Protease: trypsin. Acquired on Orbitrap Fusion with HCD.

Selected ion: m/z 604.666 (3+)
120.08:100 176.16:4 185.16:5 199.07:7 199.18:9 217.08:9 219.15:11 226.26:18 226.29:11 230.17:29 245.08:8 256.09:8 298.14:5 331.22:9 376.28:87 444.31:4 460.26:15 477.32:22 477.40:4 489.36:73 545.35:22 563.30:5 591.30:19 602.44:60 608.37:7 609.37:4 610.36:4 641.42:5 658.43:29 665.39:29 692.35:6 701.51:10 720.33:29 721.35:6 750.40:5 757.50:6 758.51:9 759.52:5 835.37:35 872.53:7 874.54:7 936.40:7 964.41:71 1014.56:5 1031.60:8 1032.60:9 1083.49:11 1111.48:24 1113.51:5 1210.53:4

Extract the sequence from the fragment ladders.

The precursor ion at m/z 604.666 carries charge 3+, so its neutral mass is 1810.976 Da.

y series, C-terminal residue first, counted from water plus a proton (19.018):
y1 376.28: +357.26 = K(+229.16)
y2 489.36: +113.08 = L/I
y3 602.44: +113.08 = L/I
y4 701.51: +99.07 = V
From the last y ion up to MH+: 1110.47 = a gap that this step does not resolve

From a start of one proton (1.007), the b ions read from the N-terminal end:
b1 331.22: +330.21 = T with the terminal +229.16
b2 460.26: +129.04 = E
b3 591.30: +131.04 = M
b4 720.33: +129.03 = E
b5 835.37: +115.04 = a gap consistent with D
b6 964.41: +129.04 = E
b7 1111.48: +147.07 = F

Putting the steps together: (+229.16)-TEME(115.04 Da)EFVLLK(+229.16). This is not a full sequence. L = Leu or Ile.

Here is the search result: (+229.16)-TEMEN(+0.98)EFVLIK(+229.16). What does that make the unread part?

115.04 Da is N(+0.98), whose residues add up to 115.027.
The whole peptide comes to 1810.979 Da, against 1810.976 measured.

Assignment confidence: high, 99%
Peak assignments: imm F at 120.08 | internal EN(+0.98)-28 at 217.08 | cleaved tag at 230.17 | internal EN(+0.98) at 245.08 | b1 at 331.22 | y1 at 376.28 | b2 at 460.26 | y2 at 489.36 | a3 at 563.30 | b3 at 591.30 | y3 at 602.44 | a4 at 692.35 | y4 at 701.51 | b4 at 720.33 | b5 at 835.37 | b6 at 964.41 | a7 at 1083.49 | b7 at 1111.48 | b8 at 1210.53